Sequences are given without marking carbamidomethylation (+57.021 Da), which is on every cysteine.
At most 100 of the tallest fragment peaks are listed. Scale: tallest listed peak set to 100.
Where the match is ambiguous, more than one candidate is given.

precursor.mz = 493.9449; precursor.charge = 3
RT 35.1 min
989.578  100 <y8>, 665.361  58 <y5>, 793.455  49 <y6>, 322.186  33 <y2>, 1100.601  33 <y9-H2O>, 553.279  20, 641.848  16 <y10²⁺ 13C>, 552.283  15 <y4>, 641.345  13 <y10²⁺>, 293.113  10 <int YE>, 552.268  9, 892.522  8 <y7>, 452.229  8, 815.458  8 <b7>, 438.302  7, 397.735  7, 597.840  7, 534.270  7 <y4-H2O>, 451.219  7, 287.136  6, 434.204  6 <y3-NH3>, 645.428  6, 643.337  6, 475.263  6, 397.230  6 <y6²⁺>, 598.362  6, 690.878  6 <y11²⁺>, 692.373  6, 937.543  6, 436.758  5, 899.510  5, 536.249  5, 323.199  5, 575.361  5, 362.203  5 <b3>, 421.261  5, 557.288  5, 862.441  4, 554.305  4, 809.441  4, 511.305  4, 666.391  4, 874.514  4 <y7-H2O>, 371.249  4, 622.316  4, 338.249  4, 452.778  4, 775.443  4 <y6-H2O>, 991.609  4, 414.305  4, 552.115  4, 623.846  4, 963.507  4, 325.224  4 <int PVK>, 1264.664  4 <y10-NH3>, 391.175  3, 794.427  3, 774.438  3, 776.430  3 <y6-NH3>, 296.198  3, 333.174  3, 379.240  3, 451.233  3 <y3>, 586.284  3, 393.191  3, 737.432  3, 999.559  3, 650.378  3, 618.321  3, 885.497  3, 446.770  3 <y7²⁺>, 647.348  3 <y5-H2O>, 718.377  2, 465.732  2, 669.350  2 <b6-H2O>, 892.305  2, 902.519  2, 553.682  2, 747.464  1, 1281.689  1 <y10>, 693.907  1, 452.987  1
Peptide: VVYEPVKITEFR, confident
Monoisotopic mass: 1478.8133 Da | Organism: Caulobacter vibrioides | Observed mass: 1478.813 Da | Residues whose order the peaks leave open: F11-R12

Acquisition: Sample from Caulobacter vibrioides NA1000. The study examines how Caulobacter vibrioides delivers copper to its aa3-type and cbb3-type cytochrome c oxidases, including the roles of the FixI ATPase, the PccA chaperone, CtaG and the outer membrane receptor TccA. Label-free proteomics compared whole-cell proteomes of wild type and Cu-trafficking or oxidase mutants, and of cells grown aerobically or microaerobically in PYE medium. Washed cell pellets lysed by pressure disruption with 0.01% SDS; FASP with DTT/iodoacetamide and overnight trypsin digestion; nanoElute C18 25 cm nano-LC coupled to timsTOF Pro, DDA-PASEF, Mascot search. Conditions of this sample: strain: NA1000; material: whole cells. For digestion, trypsin was used. Instrument of acquisition: timsTOF Pro.